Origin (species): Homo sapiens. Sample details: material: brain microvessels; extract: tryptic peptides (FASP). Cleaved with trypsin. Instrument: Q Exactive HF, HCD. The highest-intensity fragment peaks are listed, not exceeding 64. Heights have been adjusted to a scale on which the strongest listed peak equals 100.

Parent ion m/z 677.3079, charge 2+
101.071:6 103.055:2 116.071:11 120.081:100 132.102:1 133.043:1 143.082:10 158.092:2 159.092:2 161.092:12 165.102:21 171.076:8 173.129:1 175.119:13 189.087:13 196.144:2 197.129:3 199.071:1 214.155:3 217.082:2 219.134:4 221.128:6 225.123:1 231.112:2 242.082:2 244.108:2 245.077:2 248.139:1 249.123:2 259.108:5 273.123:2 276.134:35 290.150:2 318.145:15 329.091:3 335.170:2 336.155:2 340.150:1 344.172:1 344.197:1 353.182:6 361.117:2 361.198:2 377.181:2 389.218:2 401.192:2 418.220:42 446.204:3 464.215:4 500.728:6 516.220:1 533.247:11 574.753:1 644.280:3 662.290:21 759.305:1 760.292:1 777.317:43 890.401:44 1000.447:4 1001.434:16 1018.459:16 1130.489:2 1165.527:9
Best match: STFQIDEDGWR
Match confidence: 99%
Calculated mass: 1352.5997 Da
Precursor mass error: +1.1 ppm
Intensity explained: 84%
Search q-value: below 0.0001
Organism: Homo sapiens
Neutral mass: 1352.601 Da
Termini: one end was not made by the enzyme
Order not fixed by the main ion series: S1-T2
Peak assignments: 120.081 [imm. F]; 890.401 [y(7)+]; 777.317 [y(6)+]; 418.220 [y(3)+]; 276.134 [int(FQ)]; 662.290 [y(5)+]; 1018.459 [y(8)+]; 1001.434 [y(8)-NH3+]; 318.145 [b(3)-H2O+]; 175.119 [y(1)+]; 189.087 [b(2)+]; 161.092 [a(2)+]; 533.247 [y(4)+]; 1165.527 [y(9)+]; 171.076 [b(2)-H2O+]; 500.728 [y(8)-H2O++]; 221.128 [int(TF-CO)]; 101.071 [imm. Q]; 1000.447 [y(8)-H2O+]; 464.215 [b(4)+]; 446.204 [b(4)-H2O+]; 644.280 [y(5)-H2O+]; 336.155 [b(3)+]; 245.077 [int(DE)]; 249.123 [int(TF)]; 158.092 [y(1)-NH3+]; 159.092 [imm. W]; 361.198 [y(2)+]; 231.112 [int(TF-H2O)]; 377.181 [int(TFQ)]; 217.082 [int(DE-CO)]; 401.192 [y(3)-NH3+]; 244.108 [int(GW)]; 389.218 [int(FQI)]; 760.292 [y(6)-NH3+]; 759.305 [y(6)-H2O+]; 248.139 [int(FQ-CO)]; 574.753 [y(9)-NH3++]; 344.172 [y(2)-NH3+]; 516.220 [y(4)-NH3+]